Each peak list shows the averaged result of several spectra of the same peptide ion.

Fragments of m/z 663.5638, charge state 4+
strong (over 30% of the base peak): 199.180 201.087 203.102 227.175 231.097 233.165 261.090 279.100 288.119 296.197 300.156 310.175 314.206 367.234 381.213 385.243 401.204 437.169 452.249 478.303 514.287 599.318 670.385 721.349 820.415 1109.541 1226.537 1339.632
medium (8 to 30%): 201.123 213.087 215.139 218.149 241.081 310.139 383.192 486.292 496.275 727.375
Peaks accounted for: 310.175: y2 +YK, 381.213: y3 +A, 452.249: y4 +A, 599.318: y5 +F, 727.375: y6 +Q, 231.097: b2 +TE, 1226.537: b10, 1339.632: b11 +L, 213.087: b2-18, 203.102: a2, 300.156: int. DAL
Best candidate: TEFLFMDRDALPTEEEQFAAYK
P(correct): 90%
PTMs: none
Elemental formula: C120H175N27O39S
Calculated monoisotopic mass: 2650.2261 Da
Protein: Phosphoenolpyruvate-protein phosphotransferase (ptsI, P08839)
Position in protein: 297-318
Species: Escherichia coli

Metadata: The sample is from Escherichia coli. The fragmentation method was HCD.